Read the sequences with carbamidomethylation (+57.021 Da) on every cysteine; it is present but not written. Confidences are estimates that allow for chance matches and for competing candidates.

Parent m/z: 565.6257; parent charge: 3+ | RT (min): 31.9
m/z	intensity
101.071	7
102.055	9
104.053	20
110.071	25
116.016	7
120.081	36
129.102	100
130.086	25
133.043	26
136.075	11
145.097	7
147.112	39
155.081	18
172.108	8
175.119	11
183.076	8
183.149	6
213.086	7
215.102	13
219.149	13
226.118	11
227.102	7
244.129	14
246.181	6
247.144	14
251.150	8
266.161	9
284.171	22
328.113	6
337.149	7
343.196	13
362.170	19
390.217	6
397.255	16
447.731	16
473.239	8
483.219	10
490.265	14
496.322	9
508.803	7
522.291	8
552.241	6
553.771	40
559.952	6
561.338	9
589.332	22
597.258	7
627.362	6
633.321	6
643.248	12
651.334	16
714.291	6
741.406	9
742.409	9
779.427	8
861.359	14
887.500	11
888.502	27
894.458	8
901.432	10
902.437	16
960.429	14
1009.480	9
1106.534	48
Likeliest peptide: KDVFVPDDKQ[Deamidated]EFVK
How sure: confident, 99%
Other contenders: none close
PTMs: deamidation on Q10
Monoisotopic mass: 1693.8563 Da
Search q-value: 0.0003
Source protein: Myosin-7 (MYH7, P12883)
Residues: 35-48
Taxon: Homo sapiens
Measured neutral mass: 1693.855 Da
Annotated peaks: 147.112 (y1); 246.181 (y2); 522.291 (y4); 651.334 (y5); 779.427 (y6); 390.217 (y6++); 894.458 (y7); 447.731 (y7++); 1009.480 (y8); 1106.534 (y9); 553.771 (y9++); 244.129 (b2); 343.196 (b3); 490.265 (b4); 589.332 (b5); 129.102 (y1-H2O); 130.086 (y1-NH3); 633.321 (y5-H2O); 226.118 (b2-H2O); 227.102 (b2-NH3); 473.239 (b4-NH3); 561.338 (a5); 559.952 (precursor-NH3+++); 328.113 (int(PDD)); 362.170 (int(DVF)); 714.291 (int(PDDKQ[Deamidated]E)); 102.055 (immonium E); 120.081 (immonium F)

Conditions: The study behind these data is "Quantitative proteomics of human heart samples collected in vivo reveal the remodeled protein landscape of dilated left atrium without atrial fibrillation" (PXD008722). The analysed material came from Homo sapiens. Sample details: material: right atrium biopsy; clinical group: mitral valve regurgitation; fraction: 12. The proteins had been digested by trypsin. The instrument in this experiment was Q Exactive; ions were fragmented by HCD.